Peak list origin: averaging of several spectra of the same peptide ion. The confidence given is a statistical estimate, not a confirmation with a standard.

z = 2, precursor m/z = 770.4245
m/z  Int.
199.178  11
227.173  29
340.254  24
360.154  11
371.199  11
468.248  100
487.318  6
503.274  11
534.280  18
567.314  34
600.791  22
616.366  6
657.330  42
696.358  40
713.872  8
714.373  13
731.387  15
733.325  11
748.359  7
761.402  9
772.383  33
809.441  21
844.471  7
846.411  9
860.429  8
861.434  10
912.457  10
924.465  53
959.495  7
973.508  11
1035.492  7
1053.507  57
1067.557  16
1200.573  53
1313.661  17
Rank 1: LLIFEDLEVPSHK (0.99)
Chemical formula: C72H114N16O21 | Theoretical neutral mass: 1538.8344 Da | Intensity explained: 81%
Identified fragments: y3 (371.199), y4 (468.248), y5 (567.314), y6 (696.358), y7 (809.441), y8 (924.465), y9 (1053.507), y10 (1200.573), y10++ (600.791), y11 (1313.661), y11++ (657.330), y12++ (713.872), b2 (227.173), b3 (340.254), b4 (487.318), b5 (616.366), b6 (731.387), b7 (844.471), b8 (973.508), y9-H2O (1035.492), a2 (199.178), p-H2O++ (761.402), int LIFE (503.274), y12++ 13C (714.373)

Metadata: In terms of species, the sample is from Zea mays. Precursor fragmentation: CID.